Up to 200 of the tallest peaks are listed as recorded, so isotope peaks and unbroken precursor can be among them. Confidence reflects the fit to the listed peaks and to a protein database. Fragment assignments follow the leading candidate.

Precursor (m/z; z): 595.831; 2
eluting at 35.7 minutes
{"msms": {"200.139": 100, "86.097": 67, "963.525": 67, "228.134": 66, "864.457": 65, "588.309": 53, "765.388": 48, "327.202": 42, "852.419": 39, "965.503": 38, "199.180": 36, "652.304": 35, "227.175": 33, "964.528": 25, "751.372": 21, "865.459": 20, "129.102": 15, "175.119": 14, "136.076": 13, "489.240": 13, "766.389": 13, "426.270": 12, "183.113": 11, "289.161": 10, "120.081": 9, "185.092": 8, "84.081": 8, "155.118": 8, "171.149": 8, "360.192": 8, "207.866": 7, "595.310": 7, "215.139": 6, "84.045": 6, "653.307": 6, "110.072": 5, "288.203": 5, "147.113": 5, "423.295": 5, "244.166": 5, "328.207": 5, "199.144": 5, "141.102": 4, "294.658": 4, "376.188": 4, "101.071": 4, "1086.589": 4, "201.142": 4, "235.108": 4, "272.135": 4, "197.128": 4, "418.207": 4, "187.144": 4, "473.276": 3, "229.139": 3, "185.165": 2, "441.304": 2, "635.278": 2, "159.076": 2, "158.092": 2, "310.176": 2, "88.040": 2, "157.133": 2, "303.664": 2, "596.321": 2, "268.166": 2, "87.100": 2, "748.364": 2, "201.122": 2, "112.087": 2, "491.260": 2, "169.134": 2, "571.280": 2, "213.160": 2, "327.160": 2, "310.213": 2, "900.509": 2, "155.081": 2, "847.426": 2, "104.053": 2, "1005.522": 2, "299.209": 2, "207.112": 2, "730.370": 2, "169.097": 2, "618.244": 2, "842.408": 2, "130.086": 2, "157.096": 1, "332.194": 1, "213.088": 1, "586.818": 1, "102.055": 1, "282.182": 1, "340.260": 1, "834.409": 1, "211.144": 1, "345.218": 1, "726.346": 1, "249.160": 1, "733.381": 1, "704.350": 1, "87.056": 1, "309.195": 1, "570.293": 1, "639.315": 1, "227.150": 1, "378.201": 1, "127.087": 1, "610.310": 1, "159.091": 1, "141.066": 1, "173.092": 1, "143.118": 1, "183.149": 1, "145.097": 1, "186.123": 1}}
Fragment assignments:
| m/z | ion |
|---|---|
| 175.119 | y1 |
| 289.161 | y2 |
| 418.207 | y3 |
| 489.240 | y4 |
| 652.304 | y5 |
| 765.388 | y6 |
| 864.457 | y7 |
| 963.525 | y8 |
| 228.134 | b2 |
| 327.202 | b3 |
| 426.270 | b4 |
| 158.092 | y1-NH3 |
| 272.135 | y2-NH3 |
| 635.278 | y5-NH3 |
| 748.364 | y6-NH3 |
| 847.426 | y7-NH3 |
| 309.195 | b3-H2O |
| 310.176 | b3-NH3 |
| 87.056 | a1 |
| 200.139 | a2 |
| 299.209 | a3 |
| 586.818 | precursor-H2O++ |
| 171.149 | int. VV-CO |
| 185.165 | int. IV-CO |
| 199.144 | int. VV |
| 207.112 | int. YA-CO |
| 213.160 | int. IV |
| 235.108 | int. YA |
| 84.045 | Imm-E-H2O |
| 86.097 | Imm-L/I |
| 102.055 | Imm-E |
| 112.087 | Imm-R-NH3 |
| 136.076 | Imm-Y |
| 87.100 | Imm-L/I isotope |
| 201.142 | a2 isotope |
| 229.139 | b2 isotope |
| 328.207 | b3 isotope |
| 653.307 | y5 isotope |
| 766.389 | y6 isotope |
| 865.459 | y7 isotope |
| 964.528 | y8 isotope |
Interpretation: NIVVIYAENR
Probability: 99%
Chemical formula: C53H87N15O16; Calculated monoisotopic mass: 1189.6455 Da; Bonds covered: 8 of 9; Order taken from the database: N1-I2

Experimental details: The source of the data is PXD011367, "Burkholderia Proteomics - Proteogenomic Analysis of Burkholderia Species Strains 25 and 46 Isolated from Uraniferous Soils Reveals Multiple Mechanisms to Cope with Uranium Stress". Biological source: Burkholderia sp. H5.7(2011). The digestion used trypsin. Spectra from Q Exactive.